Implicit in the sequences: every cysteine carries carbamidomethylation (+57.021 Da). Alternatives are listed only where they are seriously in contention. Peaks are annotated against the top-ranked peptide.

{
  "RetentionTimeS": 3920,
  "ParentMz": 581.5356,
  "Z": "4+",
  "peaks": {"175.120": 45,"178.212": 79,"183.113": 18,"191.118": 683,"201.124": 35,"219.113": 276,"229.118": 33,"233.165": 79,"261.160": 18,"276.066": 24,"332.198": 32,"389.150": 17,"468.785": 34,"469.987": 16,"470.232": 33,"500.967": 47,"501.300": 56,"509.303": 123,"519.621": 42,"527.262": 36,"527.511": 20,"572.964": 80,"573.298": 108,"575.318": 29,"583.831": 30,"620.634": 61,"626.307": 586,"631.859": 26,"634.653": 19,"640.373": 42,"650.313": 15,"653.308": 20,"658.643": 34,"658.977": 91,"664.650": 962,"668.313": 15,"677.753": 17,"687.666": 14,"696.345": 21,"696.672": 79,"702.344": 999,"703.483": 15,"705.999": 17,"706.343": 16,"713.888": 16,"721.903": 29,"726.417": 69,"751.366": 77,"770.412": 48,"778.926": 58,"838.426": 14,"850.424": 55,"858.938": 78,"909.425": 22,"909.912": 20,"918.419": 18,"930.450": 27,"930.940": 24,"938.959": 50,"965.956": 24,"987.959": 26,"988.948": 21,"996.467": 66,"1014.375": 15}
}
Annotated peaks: [(702.344, "y16+++"), (664.650, "y15+++"), (191.118, "a2"), (626.307, "y14+++"), (219.113, "b2"), (573.298, "y13+++ iso1"), (572.964, "y13+++"), (233.165, "internal FL-CO"), (858.938, "y13++"), (751.366, "y17+++"), (996.467, "y15++"), (778.926, "y12++"), (850.424, "y13-NH3++"), (938.959, "y14++"), (770.412, "y12-NH3++"), (175.120, "y1"), (519.621, "y12+++"), (640.373, "y10++"), (201.124, "internal LD-CO"), (468.785, "y7++"), (229.118, "internal LD"), (332.198, "b3"), (583.831, "y9++"), (721.903, "y11++"), (575.318, "y9-NH3++"), (930.450, "y14-NH3++"), (987.959, "y15-NH3++"), (631.859, "y10-NH3++"), (276.066, "internal DC"), (261.160, "internal FL"), (389.150, "internal LDC")]
Putative peptide: AFLDCCNYITELRRQHAR
Match confidence: almost certain, 99%
Other contenders: none
Formula: C98H155N33O29S2 | Calculated monoisotopic mass: 2322.1110 Da | Share of listed intensity explained: 81% | Bond coverage: 11 of 17 | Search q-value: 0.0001 | Observed mass: 2322.113 Da

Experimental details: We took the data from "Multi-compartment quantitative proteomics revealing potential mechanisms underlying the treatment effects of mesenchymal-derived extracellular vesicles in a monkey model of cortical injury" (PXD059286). The sample was prepared from Macaca mulatta. Experimental condition: material: depleted plasma; health: cortical injury of primary motor cortex; time: 14 days after injury (before second infusion). For digestion, trypsin was used. Fragmentation: HCD; instrument: Orbitrap Fusion Lumos.